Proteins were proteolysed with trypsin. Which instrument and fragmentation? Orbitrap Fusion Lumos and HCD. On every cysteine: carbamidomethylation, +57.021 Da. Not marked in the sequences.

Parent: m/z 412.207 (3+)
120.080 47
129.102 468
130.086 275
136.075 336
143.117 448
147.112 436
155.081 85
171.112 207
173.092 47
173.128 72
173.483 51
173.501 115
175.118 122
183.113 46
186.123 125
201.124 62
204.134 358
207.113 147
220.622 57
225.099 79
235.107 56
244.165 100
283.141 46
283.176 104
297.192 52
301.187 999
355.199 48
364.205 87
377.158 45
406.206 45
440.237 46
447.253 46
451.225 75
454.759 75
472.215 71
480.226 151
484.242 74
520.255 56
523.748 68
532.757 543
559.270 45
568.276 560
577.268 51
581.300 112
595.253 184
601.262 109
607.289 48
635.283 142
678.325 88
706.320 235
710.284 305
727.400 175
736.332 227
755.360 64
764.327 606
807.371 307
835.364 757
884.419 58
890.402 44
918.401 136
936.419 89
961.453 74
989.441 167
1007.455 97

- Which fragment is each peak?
  147.112 y1 +K; 204.134 y2 +G; 301.187 y3 +P; 559.270 y5 +EE; 451.225 y8^2 +ERG; 532.757 y9^2 +Y; 568.276 y10^2 +A; 171.112 b2 +VA; 129.102 y1-H2O; 130.086 y1-NH3; 186.123 y2-H2O; 283.176 y3-H2O; 755.360 y7-NH3; 884.419 y8-NH3; 523.748 y9-H2O^2; 143.117 a2; 406.206 p-H2O^3; 155.081 int(PG); 207.113 int(AY-CO); 235.107 int(AY); 472.215 int(ERGE); 520.255 int(AYER); 136.075 Y immonium

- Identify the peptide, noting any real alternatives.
  1. VAYERGEEPGK 0.99